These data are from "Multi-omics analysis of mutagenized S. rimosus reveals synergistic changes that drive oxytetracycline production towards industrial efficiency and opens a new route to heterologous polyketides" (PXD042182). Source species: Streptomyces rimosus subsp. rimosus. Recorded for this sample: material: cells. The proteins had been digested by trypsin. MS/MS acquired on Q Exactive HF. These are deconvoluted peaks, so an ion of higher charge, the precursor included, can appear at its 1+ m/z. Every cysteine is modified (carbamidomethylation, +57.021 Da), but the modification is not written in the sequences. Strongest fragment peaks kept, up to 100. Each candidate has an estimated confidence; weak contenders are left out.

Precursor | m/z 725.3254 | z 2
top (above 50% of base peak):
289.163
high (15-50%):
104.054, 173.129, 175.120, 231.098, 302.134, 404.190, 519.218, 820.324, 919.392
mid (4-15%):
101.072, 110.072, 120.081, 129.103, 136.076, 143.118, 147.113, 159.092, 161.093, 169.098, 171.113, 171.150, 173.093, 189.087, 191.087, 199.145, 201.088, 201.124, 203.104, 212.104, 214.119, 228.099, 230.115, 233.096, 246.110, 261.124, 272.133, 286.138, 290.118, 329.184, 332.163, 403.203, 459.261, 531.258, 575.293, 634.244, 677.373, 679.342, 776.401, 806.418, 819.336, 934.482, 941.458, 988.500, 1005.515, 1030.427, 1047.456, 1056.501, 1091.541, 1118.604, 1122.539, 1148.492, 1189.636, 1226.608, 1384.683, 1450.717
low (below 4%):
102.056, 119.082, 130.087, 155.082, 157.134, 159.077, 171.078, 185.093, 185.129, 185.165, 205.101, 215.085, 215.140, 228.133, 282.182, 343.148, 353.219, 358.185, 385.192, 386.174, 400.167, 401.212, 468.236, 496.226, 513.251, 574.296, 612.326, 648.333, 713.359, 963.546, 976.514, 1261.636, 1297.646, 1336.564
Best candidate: LGMTQVWDDN[Deamidated]NR
Confidence: 98%
Runners-up: none close
Mods: deamidation on N10
Formula: C60H92N18O22S
Theoretical neutral mass: 1448.6354 Da
Precursor error: +0.6 ppm
Explained intensity: 49%
Bonds covered: 11 of 11
Organism: Streptomyces rimosus
Peak annotations: 175.120 y1, 289.163 y2, 404.190 y3, 519.218 y4, 634.244 y5, 820.324 y6, 919.392 y7, 1047.456 y8, 1148.492 y9, 1336.564 y11, 171.113 b2, 403.203 b4, 531.258 b5, 272.133 y2-NH3, 1030.427 y8-NH3, 385.192 b4-H2O, 513.251 b5-H2O, 143.118 a2, 205.101 MT-CO internal, 212.104 TQ-H2O internal, 215.085 MT-H2O internal, 228.133 QV internal, 230.115 TQ internal, 233.096 MT internal, 290.118 GMT internal, 329.184 TQV internal, 101.072 immonium Q, 104.054 immonium M, 159.092 immonium W